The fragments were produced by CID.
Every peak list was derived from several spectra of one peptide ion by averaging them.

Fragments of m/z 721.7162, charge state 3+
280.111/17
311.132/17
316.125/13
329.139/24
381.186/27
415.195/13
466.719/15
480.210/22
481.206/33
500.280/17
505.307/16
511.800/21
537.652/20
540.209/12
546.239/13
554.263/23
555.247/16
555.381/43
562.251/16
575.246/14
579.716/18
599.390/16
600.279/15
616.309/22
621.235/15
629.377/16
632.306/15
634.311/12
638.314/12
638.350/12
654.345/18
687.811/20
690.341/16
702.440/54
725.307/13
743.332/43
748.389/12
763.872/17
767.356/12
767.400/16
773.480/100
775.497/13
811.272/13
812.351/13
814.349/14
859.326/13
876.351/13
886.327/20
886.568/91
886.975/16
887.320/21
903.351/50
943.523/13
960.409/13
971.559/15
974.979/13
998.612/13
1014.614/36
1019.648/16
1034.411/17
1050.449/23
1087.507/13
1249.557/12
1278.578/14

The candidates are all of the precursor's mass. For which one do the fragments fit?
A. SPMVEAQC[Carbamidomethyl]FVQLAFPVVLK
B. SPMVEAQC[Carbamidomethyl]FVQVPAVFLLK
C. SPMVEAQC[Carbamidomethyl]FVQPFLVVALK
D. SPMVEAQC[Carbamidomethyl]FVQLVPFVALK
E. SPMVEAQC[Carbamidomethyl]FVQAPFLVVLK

Answer: A

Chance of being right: 0.99
Annotation: [(555.381, "y5+"), (702.440, "y6+"), (773.480, "y7+"), (886.568, "y8+"), (1014.614, "y9+"), (316.125, "b3+"), (415.195, "b4+"), (743.332, "b7+"), (903.351, "b8+"), (1050.449, "b9+"), (725.307, "b7-H2O+"), (886.327, "b8-NH3+"), (311.132, "EAQ-H2O internal"), (329.139, "EAQ internal"), (887.320, "b8-NH3+ 13C")]